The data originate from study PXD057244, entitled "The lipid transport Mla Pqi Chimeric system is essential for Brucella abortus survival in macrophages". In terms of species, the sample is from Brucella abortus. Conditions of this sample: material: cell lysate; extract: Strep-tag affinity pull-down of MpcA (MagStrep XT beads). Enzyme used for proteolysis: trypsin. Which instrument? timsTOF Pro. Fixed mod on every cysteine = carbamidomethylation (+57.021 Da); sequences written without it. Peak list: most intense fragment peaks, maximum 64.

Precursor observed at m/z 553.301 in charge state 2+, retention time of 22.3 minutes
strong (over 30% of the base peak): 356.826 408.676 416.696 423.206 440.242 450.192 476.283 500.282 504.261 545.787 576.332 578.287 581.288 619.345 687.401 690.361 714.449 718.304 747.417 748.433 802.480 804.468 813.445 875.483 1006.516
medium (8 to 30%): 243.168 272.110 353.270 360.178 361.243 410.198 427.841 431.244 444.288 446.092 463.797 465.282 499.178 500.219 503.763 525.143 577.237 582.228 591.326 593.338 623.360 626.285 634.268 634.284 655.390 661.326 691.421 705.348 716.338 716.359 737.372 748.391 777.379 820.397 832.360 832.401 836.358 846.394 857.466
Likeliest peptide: VMQGVETTLK 0.99
Modifications: none | Elemental formula: C47H84N12O16S | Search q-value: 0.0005 | Source protein: DUF1499 domain-containing protein (BruAb1_0526, Q57EL9) | Position in protein: 165-174
Annotation: 361.243: y3+; 591.326: y5+; 747.417: y7+; 875.483: y8+; 1006.516: y9+; 503.763: y9++; 846.394: b8+; 243.168: y2-NH3+; 857.466: y8-H2O+; 626.285: b6-H2O+